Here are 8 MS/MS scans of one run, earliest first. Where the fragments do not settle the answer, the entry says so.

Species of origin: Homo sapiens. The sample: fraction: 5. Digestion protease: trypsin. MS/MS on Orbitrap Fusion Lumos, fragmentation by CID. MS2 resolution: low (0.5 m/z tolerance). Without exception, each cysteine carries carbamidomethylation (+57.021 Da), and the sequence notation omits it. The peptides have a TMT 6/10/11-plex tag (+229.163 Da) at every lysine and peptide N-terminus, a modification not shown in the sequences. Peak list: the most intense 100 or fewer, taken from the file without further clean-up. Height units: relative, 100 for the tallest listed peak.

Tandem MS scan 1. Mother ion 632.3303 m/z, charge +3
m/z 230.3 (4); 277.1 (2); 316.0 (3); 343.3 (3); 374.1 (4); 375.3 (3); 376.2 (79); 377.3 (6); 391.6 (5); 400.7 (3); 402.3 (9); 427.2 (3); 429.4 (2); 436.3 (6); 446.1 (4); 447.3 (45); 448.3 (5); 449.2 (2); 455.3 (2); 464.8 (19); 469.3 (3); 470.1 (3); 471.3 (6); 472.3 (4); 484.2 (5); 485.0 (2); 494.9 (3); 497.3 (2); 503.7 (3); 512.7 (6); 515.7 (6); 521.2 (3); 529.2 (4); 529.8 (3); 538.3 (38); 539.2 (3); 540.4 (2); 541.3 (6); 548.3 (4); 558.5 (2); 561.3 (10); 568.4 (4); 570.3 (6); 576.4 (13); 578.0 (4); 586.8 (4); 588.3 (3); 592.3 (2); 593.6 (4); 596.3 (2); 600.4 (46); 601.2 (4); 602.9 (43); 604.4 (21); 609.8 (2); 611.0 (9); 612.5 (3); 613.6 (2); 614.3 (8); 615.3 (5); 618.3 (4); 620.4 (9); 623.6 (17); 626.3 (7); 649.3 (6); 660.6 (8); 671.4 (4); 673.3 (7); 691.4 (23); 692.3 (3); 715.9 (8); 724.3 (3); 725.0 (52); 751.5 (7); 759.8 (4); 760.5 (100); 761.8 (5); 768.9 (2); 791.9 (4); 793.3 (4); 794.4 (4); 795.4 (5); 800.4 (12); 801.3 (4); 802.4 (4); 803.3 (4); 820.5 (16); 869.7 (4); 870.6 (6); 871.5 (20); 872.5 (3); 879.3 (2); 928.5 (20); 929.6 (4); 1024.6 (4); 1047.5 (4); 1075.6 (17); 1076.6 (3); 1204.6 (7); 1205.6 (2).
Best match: ATPATEAGFEDEAK [0.99]
Calculated mass: 1893.9726 Da; Mass error: -1.8 ppm
Annotation: 760.5 = b13++; 376.2 = y1; 725.0 = b12++; 447.3 = y2; 602.9 = b10++; 538.3 = b9++; 691.4 = y4; 871.5 = b7; 928.5 = b8; 464.8 = b8++; 1075.6 = b9; 820.5 = y5; 576.4 = y3; 800.4 = b6; 402.3 = b2; 715.9 = b12-H2O++; 1204.6 = b10; 377.3 = y1 iso1; 512.7 = y7++; 570.3 = b4; 448.3 = y2 iso1; 801.3 = b6 iso1; 548.3 = y8++; 671.4 = b5; 929.6 = b8 iso1; 1024.6 = y7; 692.3 = y4 iso1; 1076.6 = b9 iso1; 872.5 = b7 iso1; 1205.6 = b10 iso1

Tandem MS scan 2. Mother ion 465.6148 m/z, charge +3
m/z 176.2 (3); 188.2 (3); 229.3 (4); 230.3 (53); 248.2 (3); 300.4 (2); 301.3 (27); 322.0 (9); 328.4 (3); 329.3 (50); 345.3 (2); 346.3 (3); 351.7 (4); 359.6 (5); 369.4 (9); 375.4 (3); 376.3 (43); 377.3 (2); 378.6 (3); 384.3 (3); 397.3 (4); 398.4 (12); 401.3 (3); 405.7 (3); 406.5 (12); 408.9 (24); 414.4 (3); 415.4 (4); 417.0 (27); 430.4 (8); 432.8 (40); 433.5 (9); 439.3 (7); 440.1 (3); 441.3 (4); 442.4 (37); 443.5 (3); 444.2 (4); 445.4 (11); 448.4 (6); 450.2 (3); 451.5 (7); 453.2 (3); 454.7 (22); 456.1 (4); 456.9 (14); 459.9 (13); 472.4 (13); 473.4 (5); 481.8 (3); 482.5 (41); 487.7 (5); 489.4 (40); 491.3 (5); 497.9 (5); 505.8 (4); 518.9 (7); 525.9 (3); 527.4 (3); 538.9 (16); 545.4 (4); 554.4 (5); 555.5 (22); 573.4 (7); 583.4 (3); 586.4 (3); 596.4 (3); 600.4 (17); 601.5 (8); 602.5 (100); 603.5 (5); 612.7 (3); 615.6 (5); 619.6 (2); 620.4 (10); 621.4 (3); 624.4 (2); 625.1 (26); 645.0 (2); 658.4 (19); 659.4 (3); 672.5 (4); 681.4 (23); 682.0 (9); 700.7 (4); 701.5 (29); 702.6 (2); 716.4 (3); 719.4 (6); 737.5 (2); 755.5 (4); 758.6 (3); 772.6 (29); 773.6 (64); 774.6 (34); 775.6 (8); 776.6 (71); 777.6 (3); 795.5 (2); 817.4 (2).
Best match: DVTLHQALLR [0.75]
Annotation: 658.4 = b4; 600.4 = y5; 459.9 = prec-H2O+++; 472.4 = y4; 398.4 = b5++; 369.4 = y6++; 601.5 = y5 iso1; 473.4 = y4 iso1; 444.2 = b2; 401.3 = y3; 659.4 = b4 iso1; 795.5 = b5; 737.5 = y6; 345.3 = b1

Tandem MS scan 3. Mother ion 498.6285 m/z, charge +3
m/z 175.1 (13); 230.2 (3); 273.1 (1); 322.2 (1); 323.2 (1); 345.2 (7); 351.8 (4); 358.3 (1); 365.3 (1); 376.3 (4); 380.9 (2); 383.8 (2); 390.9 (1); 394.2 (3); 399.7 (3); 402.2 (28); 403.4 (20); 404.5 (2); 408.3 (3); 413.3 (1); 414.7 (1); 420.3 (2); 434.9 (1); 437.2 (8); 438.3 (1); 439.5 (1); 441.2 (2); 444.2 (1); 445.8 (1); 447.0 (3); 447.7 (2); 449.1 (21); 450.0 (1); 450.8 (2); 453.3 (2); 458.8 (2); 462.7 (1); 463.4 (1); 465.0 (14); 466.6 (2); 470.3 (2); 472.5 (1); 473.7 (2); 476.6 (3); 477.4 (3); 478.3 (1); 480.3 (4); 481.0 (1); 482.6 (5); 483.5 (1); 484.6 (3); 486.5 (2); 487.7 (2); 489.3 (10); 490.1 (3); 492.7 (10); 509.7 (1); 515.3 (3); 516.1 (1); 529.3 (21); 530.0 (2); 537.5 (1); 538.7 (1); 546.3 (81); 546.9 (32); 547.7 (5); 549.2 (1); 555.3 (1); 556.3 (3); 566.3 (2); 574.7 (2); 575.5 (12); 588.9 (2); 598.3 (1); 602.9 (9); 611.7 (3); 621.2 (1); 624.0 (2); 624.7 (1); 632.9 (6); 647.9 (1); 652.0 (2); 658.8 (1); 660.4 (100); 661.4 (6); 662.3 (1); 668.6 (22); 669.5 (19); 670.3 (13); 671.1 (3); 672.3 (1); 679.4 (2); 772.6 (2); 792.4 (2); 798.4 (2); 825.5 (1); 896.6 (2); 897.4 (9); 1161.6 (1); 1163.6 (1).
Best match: DKLLEFDR [0.50]; or DKILEFDR [0.50]
Annotation (best match): 660.4 = b7++; 529.3 = b5++; 465.0 = b4++; 175.1 = y1; 575.5 = y7++; 492.7 = prec-H2O+++; 602.9 = b6++; 437.2 = y3; 345.2 = b1; 351.8 = b2++; 408.3 = b3++; 438.3 = y3 iso1

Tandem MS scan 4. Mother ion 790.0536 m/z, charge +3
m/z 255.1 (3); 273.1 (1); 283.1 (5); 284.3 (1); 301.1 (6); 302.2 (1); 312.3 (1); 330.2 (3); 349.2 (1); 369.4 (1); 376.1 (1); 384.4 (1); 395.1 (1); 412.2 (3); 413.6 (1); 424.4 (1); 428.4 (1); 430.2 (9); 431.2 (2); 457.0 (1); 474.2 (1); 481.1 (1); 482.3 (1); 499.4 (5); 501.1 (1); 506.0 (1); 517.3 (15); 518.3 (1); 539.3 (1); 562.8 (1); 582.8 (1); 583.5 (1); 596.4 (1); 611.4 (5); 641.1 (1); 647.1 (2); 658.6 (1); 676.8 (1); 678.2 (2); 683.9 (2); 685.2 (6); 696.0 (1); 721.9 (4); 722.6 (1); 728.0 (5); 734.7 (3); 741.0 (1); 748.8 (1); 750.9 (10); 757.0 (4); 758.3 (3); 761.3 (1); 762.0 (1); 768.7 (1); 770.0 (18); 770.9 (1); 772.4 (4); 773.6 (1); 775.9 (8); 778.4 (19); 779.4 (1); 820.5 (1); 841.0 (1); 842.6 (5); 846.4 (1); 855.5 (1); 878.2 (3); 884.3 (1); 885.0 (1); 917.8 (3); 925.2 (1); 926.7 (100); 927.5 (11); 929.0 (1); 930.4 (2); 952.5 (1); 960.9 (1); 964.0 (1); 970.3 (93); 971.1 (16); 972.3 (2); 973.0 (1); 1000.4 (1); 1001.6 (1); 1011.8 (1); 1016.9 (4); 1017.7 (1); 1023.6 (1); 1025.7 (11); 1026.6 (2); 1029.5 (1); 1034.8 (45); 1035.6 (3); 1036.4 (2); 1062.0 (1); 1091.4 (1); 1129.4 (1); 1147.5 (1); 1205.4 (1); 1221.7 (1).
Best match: unassigned

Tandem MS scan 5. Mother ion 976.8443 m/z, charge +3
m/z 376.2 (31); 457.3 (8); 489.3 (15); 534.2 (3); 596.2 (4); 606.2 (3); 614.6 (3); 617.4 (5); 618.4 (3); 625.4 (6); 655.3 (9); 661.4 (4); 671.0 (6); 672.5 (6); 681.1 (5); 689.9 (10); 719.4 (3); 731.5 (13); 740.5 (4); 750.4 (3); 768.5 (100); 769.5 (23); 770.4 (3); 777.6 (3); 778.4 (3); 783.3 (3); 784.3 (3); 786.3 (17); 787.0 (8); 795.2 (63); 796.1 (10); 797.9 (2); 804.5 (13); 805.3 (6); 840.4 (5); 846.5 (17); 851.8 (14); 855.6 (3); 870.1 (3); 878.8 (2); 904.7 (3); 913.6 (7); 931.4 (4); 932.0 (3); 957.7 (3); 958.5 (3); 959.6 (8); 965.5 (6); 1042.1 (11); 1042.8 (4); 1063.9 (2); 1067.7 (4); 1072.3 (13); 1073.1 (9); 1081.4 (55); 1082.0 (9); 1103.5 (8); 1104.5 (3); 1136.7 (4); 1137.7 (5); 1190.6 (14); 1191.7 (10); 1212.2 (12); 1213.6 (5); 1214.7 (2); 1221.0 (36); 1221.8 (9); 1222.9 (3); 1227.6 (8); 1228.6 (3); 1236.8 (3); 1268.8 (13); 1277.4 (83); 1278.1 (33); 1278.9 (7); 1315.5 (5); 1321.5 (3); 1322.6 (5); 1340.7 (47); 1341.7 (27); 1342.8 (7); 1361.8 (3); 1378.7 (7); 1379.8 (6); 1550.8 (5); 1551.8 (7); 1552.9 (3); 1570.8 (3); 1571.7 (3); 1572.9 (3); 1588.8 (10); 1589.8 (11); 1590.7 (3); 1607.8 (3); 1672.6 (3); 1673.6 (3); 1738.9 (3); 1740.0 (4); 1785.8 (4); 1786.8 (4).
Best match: VGAPTIPDSCLPLGMSQEDNQLK [0.99]
Calculated mass: 2927.5138 Da; Mass error: -0.9 ppm
Annotation: 768.5 = b6; 1277.4 = b22++; 795.2 = y12++; 1081.4 = y17++; 1340.7 = b11; 1221.0 = b21++; 376.2 = y1; 1341.7 = b11 iso1; 769.5 = b6 iso1; 846.5 = y5; 489.3 = y2; 1190.6 = y8; 851.8 = y13++; 731.5 = y4; 804.5 = b14++; 1589.8 = b14-H2O; 1042.1 = b18++; 689.9 = y10++; 1588.8 = y12; 1191.7 = y8 iso1; 655.3 = b5; 1103.5 = y7; 457.3 = b3; 1227.6 = b10 or y20-H2O++; 1378.7 = y10; 913.6 = b16++; 1379.8 = y10 iso1; 671.0 = b11++; 1550.8 = b13; 617.4 = y3; 1137.7 = y18++; 740.5 = a6; 1067.7 = b9; 1104.5 = y7 iso1; 1607.8 = b14; 1738.9 = b15; 1236.8 = y20++; 1570.8 = y12-H2O; 870.1 = b15++; 719.4 = b12++; 1590.7 = b14-H2O iso1

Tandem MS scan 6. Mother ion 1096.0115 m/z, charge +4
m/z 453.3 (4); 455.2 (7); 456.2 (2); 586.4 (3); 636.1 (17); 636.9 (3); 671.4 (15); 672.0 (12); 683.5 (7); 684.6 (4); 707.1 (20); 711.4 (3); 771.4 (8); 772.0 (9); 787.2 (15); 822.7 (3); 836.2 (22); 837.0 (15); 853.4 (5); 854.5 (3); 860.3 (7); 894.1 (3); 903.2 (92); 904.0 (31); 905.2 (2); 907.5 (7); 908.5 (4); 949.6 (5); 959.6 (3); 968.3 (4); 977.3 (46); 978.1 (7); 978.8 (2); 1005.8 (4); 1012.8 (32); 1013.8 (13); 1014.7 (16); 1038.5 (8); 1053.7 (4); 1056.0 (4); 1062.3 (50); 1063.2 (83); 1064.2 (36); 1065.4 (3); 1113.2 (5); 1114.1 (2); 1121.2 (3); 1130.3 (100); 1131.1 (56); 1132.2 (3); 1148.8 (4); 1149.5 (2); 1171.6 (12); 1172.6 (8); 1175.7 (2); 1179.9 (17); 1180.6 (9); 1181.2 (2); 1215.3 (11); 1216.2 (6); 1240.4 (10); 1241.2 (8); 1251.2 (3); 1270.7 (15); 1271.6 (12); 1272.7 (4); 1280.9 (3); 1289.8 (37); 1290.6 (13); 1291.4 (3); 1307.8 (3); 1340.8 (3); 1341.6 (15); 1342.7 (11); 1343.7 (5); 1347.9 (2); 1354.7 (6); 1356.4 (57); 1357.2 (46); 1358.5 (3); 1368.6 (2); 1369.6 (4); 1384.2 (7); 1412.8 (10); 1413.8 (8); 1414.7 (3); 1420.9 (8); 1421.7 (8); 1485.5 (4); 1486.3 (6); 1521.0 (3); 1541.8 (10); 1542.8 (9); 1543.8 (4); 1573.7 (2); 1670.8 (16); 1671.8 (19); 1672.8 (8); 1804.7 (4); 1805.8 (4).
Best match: LGLGIDEDEVAAEEPNAAVPDEIPPLEGDEDASRM[+15.9949]EEVD [0.90]
Calculated mass: 4380.0165 Da; Mass error: +0.1 ppm
Annotation: 1130.3 = y20++; 903.2 = y16++; 1356.4 = y25++; 1062.3 = b19++; 977.3 = b17++; 1012.8 = b18++; 707.1 = b12++; 1671.8 = b14 iso1; 636.1 = b10++; 1179.9 = y21++; 1670.8 = b14; 1270.7 = b10; 671.4 = b11++; 1341.6 = b11; 1271.6 = b10 iso1; 1171.6 = b9; 1342.7 = b11 iso1; 1215.3 = y22++; 1412.8 = b12; 1541.8 = b13; 1542.8 = b13 iso1; 1420.9 = y26++; 1172.6 = b9 iso1; 1413.8 = b12 iso1; 683.5 = b5; 1805.8 = y16 iso1; 1804.7 = y16; 684.6 = b5 iso1; 1307.8 = y24++; 1368.6 = y12

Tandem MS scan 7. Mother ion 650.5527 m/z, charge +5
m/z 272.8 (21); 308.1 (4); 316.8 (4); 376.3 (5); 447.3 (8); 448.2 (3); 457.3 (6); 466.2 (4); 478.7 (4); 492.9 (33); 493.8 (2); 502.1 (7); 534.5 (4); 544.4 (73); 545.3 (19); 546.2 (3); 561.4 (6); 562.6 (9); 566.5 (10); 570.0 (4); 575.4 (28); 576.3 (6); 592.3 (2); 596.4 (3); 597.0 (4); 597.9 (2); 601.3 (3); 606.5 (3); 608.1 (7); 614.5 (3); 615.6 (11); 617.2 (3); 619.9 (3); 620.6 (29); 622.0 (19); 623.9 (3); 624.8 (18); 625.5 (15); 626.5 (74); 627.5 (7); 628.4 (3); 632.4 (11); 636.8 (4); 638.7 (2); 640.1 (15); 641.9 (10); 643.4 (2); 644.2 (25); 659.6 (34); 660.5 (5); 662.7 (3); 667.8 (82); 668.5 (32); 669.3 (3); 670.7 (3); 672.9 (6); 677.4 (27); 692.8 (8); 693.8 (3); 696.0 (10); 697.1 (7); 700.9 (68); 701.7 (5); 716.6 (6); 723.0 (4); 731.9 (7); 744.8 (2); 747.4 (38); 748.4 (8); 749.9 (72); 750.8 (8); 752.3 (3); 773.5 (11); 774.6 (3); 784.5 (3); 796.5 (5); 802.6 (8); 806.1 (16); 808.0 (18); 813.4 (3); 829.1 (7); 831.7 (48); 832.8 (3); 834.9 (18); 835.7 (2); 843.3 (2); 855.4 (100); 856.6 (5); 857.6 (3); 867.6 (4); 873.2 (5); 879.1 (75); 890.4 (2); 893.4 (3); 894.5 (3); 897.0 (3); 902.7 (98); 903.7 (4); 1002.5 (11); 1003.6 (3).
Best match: no confident match

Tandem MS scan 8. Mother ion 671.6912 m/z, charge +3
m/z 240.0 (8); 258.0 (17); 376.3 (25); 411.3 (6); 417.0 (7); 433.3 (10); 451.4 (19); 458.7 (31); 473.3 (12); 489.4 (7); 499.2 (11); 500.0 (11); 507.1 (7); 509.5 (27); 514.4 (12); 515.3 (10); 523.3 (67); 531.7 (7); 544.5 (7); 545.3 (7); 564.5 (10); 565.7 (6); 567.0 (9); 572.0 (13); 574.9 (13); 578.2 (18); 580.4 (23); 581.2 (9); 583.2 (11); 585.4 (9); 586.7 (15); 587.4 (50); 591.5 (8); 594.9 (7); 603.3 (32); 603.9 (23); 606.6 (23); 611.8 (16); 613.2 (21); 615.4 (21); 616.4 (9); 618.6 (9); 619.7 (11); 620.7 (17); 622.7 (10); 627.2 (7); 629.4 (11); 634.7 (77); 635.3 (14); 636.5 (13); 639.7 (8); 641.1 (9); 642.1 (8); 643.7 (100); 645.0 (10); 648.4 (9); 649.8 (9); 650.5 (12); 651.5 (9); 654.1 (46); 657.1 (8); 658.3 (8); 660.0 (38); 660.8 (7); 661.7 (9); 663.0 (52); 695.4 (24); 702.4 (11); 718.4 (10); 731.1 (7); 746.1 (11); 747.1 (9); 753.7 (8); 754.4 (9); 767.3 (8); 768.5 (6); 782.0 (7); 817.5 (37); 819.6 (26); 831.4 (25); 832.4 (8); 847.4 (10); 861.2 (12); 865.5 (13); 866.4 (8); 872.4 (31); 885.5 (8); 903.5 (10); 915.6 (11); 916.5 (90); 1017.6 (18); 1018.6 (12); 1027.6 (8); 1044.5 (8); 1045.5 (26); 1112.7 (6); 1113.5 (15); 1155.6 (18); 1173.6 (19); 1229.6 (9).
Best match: IPDYLWMGLDGM[+15.9949]K [0.90]
Calculated mass: 2012.0517 Da; Mass error: +0.0 ppm
Annotation: 523.3 = y2; 660.0 = b9++; 603.3 = b8++; 509.5 = b6++; 819.6 = b12++; 831.4 = b5; 376.3 = y1; 695.4 = y4; 580.4 = y3; 1017.6 = b6; 865.5 = y6; 574.9 = b7++; 1018.6 = b6 iso1; 746.1 = b11++; 718.4 = b4; 433.3 = y6++; 648.4 = y9++; 832.4 = b5 iso1; 866.4 = y6 iso1